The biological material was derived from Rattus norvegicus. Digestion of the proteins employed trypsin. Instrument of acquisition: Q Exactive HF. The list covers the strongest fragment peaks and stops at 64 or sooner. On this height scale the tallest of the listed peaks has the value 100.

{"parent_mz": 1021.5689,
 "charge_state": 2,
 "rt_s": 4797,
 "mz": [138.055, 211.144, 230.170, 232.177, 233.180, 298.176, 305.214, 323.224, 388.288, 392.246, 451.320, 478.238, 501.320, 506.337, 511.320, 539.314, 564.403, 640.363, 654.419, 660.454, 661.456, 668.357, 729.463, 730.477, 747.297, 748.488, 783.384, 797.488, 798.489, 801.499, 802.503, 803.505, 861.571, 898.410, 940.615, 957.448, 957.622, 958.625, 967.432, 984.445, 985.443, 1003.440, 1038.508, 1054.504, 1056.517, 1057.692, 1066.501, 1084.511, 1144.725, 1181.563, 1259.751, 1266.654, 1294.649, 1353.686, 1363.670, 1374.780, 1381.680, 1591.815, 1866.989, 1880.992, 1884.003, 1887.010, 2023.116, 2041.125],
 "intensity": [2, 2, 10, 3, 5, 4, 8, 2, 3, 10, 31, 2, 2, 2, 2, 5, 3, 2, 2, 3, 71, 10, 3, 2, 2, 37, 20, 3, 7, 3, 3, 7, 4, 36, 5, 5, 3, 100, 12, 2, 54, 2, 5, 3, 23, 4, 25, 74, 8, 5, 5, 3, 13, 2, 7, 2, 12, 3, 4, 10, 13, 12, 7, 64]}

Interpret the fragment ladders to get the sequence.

A neutral mass of 2041.123 Da follows from the precursor at m/z 1021.5689 with charge 2+.

y-ion ladder, read starting at the C-terminus, from H2O plus a proton (19.018):
y1 451.320: +432.302 = K(+304.21)
y2 564.403: +113.083 = L/I
y3 661.456: +97.053 = P
y4 748.488: +87.032 = S
y5 861.571: +113.083 = L/I
y6 958.625: +97.054 = P
y7 1057.692: +99.067 = V
y8 1144.725: +87.033 = S
y9 1259.751: +115.026 = D
y10 1374.780: +115.029 = D
Last y ion to whole peptide (MH+): 667.35 = an unread stretch

b ladder (N-terminus first), start = proton (1.007):
b1 392.246: +391.239 = S with the terminal +304.21
b2 539.314: +147.068 = F
b3 668.357: +129.043 = E
b4 783.384: +115.027 = D
b5 898.410: +115.026 = D
b6 985.443: +87.033 = S
b7 1084.511: +99.068 = V
b8 1181.563: +97.052 = P
b9 1294.649: +113.086 = L/I
b10 1381.680: +87.031 = S
b12 1591.815: +210.135 = possibly L/I + P
Beyond the last b ion, up to the whole peptide (MH+, less water): 432.30 = K(+304.21)

So the match is [TMTpro]-SFEDDSVPLSPLK[TMTpro], and its mass works out to 2041.123 Da. These steps cannot tell L from I.

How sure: very strong, 99%
Ion assignments: internal-PL at 211.144, internal-PLS at 298.176, intact tag at 305.214, b1 at 392.246, y1 at 451.320, a2 at 511.320, b2 at 539.314, y2 at 564.403, a3 at 640.363, y3 at 661.456, b3 at 668.357, y4-H2O at 730.477, y4 at 748.488, b4 at 783.384, y5 at 861.571, b5 at 898.410, y6-H2O at 940.615, a6 at 957.448, y6 at 958.625, b6-H2O at 967.432, b6 at 985.443, a7 at 1056.517, y7 at 1057.692, b7-H2O at 1066.501, b7 at 1084.511, y8 at 1144.725, b8 at 1181.563, y9 at 1259.751, a9 at 1266.654, b9 at 1294.649, a10 at 1353.686, b10-H2O at 1363.670, y10 at 1374.780, b10 at 1381.680, b12 at 1591.815